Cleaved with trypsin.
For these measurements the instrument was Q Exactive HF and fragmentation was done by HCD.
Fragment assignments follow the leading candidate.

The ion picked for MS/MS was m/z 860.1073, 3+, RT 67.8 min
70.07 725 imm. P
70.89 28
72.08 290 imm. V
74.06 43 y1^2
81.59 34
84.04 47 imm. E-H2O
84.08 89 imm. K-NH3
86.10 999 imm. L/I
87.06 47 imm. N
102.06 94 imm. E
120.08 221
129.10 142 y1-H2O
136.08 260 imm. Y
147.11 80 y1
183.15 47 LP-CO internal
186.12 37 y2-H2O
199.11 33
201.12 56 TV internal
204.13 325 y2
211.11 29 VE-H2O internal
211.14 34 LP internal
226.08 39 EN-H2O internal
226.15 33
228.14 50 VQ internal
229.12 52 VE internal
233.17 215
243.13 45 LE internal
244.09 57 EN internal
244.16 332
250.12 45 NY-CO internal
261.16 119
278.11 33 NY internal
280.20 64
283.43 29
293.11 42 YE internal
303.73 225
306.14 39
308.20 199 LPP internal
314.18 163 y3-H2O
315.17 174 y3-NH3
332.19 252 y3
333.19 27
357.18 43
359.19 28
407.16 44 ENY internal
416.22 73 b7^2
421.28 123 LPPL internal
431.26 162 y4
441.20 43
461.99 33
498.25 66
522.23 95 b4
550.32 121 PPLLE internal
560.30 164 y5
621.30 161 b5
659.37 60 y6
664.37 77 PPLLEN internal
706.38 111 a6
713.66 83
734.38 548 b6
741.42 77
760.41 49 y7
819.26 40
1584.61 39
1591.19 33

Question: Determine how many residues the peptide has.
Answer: Its length is 22 residues.

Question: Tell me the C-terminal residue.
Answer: K = lysine.

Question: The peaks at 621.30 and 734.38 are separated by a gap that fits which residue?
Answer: The separation is 113.08, consistent with leucine or isoleucine (L/I) at residue mass 113.08.

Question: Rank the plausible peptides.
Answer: RSYDVLPPLLENYEETVEVQGK
P(correct): 99%

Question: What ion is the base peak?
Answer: It is imm. L/I at m/z 86.10: the immonium ion of leucine or isoleucine.